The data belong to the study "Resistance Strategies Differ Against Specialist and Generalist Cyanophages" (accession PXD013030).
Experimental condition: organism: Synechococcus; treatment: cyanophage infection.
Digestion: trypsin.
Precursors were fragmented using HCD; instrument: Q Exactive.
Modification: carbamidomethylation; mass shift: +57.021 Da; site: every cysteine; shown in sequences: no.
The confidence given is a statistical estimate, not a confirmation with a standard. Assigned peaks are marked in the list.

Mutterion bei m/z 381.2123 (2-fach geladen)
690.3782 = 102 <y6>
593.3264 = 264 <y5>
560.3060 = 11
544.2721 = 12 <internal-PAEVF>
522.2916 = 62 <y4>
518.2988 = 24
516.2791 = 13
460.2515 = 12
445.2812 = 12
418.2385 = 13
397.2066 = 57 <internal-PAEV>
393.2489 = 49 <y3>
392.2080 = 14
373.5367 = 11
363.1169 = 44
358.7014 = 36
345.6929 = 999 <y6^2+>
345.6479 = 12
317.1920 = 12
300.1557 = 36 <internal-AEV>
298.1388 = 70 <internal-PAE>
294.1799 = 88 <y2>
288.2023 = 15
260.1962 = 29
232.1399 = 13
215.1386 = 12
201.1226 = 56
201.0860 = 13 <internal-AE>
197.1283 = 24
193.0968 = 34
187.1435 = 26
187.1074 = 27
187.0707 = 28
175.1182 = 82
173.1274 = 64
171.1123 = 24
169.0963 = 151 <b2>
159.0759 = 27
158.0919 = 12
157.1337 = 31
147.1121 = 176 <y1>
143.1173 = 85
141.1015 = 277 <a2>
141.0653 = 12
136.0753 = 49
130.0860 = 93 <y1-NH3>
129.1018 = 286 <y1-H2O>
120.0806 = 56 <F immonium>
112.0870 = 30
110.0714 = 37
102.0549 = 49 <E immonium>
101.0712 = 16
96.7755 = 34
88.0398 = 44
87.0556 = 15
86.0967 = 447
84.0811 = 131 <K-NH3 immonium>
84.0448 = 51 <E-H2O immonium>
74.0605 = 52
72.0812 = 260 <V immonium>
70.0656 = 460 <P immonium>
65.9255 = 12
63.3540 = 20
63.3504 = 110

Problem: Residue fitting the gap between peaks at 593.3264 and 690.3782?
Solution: The spacing comes out at 97.0518. That corresponds to proline (P), residue mass 97.0528.

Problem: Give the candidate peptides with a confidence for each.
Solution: APAEVFK, secure

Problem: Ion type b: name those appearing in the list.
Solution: b2.

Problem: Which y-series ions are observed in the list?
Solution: y1, y2, y3, y4, y5 and y6.